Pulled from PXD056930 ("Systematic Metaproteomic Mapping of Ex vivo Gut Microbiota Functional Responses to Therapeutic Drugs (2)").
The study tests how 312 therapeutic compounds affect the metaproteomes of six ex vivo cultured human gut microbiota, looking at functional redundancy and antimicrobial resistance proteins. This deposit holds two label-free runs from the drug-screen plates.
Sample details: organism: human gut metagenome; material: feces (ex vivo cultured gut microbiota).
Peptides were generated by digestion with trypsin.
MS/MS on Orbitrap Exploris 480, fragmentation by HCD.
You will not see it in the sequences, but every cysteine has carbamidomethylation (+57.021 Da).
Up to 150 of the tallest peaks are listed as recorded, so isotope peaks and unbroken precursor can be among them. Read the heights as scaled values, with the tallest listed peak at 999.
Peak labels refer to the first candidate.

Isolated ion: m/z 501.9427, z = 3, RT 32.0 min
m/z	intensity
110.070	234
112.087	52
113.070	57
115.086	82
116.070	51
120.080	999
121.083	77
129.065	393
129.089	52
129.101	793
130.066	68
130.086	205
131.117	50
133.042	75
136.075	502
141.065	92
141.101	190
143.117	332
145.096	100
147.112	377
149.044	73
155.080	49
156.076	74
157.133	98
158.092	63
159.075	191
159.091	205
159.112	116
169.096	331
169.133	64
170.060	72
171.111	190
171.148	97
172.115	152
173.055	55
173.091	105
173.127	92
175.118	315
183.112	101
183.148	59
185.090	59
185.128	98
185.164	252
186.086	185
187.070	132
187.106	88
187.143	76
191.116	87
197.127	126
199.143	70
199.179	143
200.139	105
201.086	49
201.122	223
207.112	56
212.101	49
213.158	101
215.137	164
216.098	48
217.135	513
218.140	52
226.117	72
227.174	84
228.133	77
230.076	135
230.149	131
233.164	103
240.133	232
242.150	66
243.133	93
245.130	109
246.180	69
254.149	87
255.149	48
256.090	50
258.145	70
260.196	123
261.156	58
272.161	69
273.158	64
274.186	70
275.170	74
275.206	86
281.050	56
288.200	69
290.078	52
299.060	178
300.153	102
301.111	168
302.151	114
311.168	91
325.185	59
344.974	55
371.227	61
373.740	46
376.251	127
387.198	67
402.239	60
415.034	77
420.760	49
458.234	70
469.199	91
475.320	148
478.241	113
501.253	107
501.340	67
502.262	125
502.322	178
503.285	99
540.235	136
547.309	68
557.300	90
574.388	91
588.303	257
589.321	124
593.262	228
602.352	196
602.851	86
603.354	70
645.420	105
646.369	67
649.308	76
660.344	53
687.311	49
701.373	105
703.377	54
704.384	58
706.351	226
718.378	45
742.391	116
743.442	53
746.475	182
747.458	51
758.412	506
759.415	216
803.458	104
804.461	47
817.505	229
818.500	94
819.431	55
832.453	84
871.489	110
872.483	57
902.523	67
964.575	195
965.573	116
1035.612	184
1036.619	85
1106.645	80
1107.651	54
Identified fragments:
120.080 → imm. F
121.083 → imm. F isotope
129.065 → b2
129.101 → y1-18
130.086 → y1-17
147.112 → y1
158.092 → a3
186.086 → b3
230.076 → internal GGD
240.133 → internal PAA
275.206 → y2
301.111 → b4
371.227 → internal TAVV
373.740 → y7(2+)
376.251 → y3
387.198 → internal PAAF
458.234 → internal PAAFA
469.199 → b6
475.320 → y4
540.235 → b7
574.388 → y5
602.352 → y12(2+)
602.851 → y12(2+) isotope
603.354 → y12(2+) 2nd isotope
645.420 → y6
687.311 → b8
746.475 → y7
817.505 → y8
964.575 → y9
965.573 → y9 isotope
1035.612 → y10
1036.619 → y10 isotope
1106.645 → y11
1107.651 → y11 isotope
Rank 1: AGGDPAAFATAVVTKK (99%)
Theoretical neutral mass: 1502.8093 Da; Error: -2.0 ppm; Matched intensity: 32%; Backbone bonds with an ion: 14 of 15; Neutral mass: 1502.806 Da; Order taken from the database: A1-G2